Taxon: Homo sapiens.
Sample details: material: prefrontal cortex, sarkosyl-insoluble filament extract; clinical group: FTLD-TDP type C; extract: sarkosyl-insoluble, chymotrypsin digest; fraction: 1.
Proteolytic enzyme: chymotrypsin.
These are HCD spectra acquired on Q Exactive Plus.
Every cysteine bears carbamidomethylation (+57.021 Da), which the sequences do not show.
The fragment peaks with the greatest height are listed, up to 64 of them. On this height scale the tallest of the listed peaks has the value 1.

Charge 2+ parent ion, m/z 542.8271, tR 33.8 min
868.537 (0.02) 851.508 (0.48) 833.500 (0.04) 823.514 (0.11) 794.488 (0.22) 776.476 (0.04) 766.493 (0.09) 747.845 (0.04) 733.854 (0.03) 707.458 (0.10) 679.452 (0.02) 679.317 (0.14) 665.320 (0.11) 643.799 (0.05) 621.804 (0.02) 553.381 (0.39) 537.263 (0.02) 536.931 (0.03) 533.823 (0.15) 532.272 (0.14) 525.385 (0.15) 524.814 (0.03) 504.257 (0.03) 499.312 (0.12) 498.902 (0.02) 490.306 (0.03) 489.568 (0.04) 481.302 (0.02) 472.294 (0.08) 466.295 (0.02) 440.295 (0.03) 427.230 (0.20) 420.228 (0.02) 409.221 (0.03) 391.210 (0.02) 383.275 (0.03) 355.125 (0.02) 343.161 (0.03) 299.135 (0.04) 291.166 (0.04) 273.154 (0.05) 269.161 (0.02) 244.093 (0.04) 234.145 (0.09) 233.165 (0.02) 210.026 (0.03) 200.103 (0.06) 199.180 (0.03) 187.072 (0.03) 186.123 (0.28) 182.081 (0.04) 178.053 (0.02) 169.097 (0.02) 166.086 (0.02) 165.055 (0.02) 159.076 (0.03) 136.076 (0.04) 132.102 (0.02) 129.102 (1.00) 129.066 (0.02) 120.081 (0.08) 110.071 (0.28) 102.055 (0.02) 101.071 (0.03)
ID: ILRGLPGSGKS, 95%; alternatively LLRGLPGSGKS, 5%
Monoisotopic mass: 1083.6400 Da | Error: -0.4 ppm | Bond coverage: 7 of 10 | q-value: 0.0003 | Peptide ends: one end was not made by the enzyme
Peaks accounted for, assuming the first: 199.180 = a(2); 234.145 = y(2); 273.154 = y(3)-18; 291.166 = y(3); 299.135 = int PGSG; 383.275 = b(3); 427.230 = int PGSGK; 440.295 = b(4); 481.302 = b(10)-18^2+; 490.306 = b(10)^2+; 525.385 = a(5); 532.272 = y(6); 533.823 = precursor-18^2+; 553.381 = b(5); 707.458 = b(7); 766.493 = a(8); 776.476 = b(8)-18; 794.488 = b(8); 823.514 = a(9); 833.500 = b(9)-18; 851.508 = b(9)